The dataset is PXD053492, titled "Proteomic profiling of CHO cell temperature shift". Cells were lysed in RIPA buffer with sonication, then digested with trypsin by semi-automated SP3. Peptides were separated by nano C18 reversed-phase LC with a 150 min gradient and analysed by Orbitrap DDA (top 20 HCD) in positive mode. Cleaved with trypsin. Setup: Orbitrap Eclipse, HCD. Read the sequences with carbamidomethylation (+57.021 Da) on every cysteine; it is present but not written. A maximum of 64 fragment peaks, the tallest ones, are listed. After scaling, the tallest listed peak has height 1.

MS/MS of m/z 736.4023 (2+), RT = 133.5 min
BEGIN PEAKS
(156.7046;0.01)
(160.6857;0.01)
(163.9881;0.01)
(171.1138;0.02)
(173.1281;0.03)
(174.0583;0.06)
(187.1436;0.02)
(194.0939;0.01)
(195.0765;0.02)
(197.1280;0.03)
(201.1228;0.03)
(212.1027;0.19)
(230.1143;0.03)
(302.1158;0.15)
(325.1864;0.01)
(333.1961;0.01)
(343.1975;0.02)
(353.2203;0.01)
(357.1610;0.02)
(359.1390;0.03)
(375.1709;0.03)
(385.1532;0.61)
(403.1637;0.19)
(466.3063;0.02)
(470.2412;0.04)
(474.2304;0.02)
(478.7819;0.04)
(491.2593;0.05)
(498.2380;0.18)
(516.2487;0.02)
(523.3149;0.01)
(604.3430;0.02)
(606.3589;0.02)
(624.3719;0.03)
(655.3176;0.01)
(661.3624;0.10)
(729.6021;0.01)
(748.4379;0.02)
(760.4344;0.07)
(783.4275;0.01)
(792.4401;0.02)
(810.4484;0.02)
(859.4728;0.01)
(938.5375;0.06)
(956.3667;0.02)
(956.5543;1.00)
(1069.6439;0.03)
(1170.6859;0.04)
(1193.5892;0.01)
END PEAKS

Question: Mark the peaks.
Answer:
333.1961 y(2) +WK
491.2593 y(4) +GT
604.3430 y(5) +L
661.3624 y(6) +G
760.4344 y(7) +V
956.5543 y(9) +PV
478.7819 y(9) 2+
1069.6439 y(10) +I
1170.6859 y(11) +T
174.0583 b(1) +[+42.0106]-M
302.1158 b(2) +Q
403.1637 b(3) +T
516.2487 b(4) +I
474.2304 y(4)-NH3
938.5375 y(9)-H2O
385.1532 b(3)-H2O
498.2380 b(4)-H2O
375.1709 a(3)
171.1138 int GL
197.1280 int PV
212.1027 int QT-H2O
230.1143 int QT
325.1864 int QTI-H2O
343.1975 int QTI
353.2203 int PVVG

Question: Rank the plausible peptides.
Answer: [+42.0106]-MQTIPVVGLGTWK
Match confidence: 99%
Alternative assignments: nothing close

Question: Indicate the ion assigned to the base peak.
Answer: m/z 956.5543 is labelled y(9), which refers to the last 9 residues (PVVGLGTWK), charge 1+.